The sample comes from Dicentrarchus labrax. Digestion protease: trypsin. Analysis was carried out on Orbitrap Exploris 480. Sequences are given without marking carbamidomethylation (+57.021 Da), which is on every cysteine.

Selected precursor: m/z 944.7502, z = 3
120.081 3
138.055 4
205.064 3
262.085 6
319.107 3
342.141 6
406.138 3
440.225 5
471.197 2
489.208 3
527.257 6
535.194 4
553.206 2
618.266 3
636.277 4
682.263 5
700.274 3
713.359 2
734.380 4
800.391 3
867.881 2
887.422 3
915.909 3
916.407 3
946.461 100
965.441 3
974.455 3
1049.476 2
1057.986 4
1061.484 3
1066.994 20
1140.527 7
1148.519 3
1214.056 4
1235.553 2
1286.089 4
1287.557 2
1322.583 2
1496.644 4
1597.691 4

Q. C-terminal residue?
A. The residue is alanine (A).

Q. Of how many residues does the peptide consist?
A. Peptide length = 30 residues.

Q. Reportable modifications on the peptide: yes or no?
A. Yes, the peptide bears oxidation on M3.

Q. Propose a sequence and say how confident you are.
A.
- GGM[+15.9949]GSFFPSLTHTSSSSSSSSSSVSHVGGA, confident

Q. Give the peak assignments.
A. 440.225: y5 | 527.257: y6 | 713.359: y8 | 800.391: y9 | 887.422: y10 | 974.455: y11 | 1061.484: y12 | 1148.519: y13 | 1322.583: y15 | 1496.644: y17 | 867.881: y19^2 | 1066.994: y23^2 | 1140.527: y24^2 | 1214.056: y25^2 | 1286.089: y27^2 | 262.085: b3 | 319.107: b4 | 406.138: b5 | 553.206: b6 | 700.274: b7 | 1235.553: b12 | 1597.691: b16 | 1057.986: y23-H2O^2 | 342.141: b5-CH4SO | 489.208: b6-CH4SO | 535.194: b6-H2O | 636.277: b7-CH4SO | 682.263: b7-H2O | 205.064: internal GM[+15.9949] | 120.081: imm(F)

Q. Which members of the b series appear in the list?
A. b3, b4, b5, b6, b7, b12 and b16.

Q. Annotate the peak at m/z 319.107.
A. The peak at m/z 319.107 comes from b4, that is, the first 4 residues (GGMG), charge 1+.